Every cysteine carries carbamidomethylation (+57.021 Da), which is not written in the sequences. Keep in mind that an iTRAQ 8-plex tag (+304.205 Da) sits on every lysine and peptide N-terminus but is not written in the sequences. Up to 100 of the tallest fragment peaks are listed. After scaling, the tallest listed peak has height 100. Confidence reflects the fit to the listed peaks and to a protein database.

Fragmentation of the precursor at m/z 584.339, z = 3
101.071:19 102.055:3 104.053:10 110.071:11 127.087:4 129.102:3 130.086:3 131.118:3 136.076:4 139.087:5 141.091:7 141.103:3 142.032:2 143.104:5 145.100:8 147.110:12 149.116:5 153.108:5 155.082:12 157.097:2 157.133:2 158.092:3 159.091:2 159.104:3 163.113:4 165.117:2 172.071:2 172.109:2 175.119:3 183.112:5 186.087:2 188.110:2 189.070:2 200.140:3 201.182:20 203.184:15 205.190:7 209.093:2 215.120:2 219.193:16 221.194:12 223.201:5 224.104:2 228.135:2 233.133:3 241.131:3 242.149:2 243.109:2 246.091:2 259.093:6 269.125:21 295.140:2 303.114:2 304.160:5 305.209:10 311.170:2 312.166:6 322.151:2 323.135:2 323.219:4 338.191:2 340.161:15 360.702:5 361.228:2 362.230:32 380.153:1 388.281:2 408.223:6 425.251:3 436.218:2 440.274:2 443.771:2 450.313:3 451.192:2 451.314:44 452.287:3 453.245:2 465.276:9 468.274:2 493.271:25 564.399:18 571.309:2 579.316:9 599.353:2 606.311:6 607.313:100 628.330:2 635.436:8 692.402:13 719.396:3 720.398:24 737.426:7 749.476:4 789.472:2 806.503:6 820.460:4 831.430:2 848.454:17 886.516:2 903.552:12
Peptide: GMNLQPGNALK
Conf.: 99%
Other candidates: n/a
Explained intensity: 61%
Order not fixed by the main ion series: none
Matched peaks: b3 at 607.313, y1 at 451.314, b1 at 362.230, b2 at 493.271, b4 at 720.398, int(PGN) at 269.125, Q immonium at 101.071, y2 at 564.399, b5 at 848.454, int(PGNA) at 340.161, a4 at 692.402, y6 at 903.552, int(PG) at 155.082, whole tag at 305.209, M immonium at 104.053, a2 at 465.276, a3 at 579.316, y3 at 635.436, y5 at 806.503, a5 at 820.460, y4 at 749.476, int(PG-CO) at 127.087, int(NL-CO) at 200.140, int(NA-CO) at 158.092, b5-NH3 at 831.430, int(NA) at 186.087, int(GNA) at 243.109, int(NL) at 228.135, int(LQ) at 242.149, int(GN) at 172.071, y6-NH3 at 886.516, int(MN) at 246.091, int(NLQP) at 453.245, y5-NH3 at 789.472

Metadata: The sample analysed here came from Capra hircus. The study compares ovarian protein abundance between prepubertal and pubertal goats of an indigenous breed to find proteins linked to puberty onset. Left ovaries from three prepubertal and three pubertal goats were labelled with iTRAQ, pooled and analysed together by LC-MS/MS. Experimental condition: strain: Anhui white goat; material: ovary; itraq mix: prepubertal and pubertal ovaries. Digested with trypsin. Instrument: Q Exactive HF.